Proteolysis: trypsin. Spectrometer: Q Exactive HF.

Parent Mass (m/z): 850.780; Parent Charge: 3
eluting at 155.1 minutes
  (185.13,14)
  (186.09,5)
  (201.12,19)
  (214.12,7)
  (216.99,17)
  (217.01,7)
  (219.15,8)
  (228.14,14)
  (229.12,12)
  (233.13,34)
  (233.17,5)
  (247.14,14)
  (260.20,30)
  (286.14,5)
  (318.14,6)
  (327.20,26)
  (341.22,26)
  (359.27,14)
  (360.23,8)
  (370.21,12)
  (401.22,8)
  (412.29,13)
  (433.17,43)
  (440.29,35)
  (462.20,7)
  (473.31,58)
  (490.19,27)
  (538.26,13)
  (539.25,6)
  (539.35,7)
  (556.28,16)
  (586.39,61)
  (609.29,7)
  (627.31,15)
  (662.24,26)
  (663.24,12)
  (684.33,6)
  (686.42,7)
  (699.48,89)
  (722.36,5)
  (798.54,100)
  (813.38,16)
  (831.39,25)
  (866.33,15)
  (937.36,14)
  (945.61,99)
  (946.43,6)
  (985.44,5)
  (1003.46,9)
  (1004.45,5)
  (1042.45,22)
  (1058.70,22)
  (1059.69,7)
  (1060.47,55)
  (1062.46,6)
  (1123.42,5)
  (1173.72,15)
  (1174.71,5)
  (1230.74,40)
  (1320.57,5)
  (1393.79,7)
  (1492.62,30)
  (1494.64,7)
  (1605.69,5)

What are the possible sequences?
LAGQGEAGFN[+0.9840]GGPYGDLFVIINVLK, probability 0.98

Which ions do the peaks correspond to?
mz,ion
185.13,b2
186.09,int(GQ)
201.12,int(DL-CO)
214.12,int(NV)
219.15,int(FV-CO)
228.14,int(IN)
229.12,int(DL)
247.14,int(FV)
260.20,y2
286.14,int(GDL)
318.14,int(GPY)
327.20,int(INV)
341.22,int(IIN)
359.27,y3
360.23,int(LFV)
370.21,b4
433.17,int(PYGD)
440.29,int(VIIN)
473.31,y4
538.26,b6-H2O
539.25,b6-NH3
556.28,b6
586.39,y5
609.29,b7-H2O
627.31,b7
684.33,b8
699.48,y6
798.54,y7
813.38,b9-H2O
831.39,b9
945.61,y8
946.43,b10
985.44,b11-H2O
1003.46,b11
1042.45,b12-H2O
1058.70,y9
1060.47,b12
1173.72,y10
1230.74,y11
1320.57,b14
1393.79,y12
1492.62,b16

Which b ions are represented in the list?
b2, b4, b6, b7, b8, b9, b10, b11, b12, b14 and b16.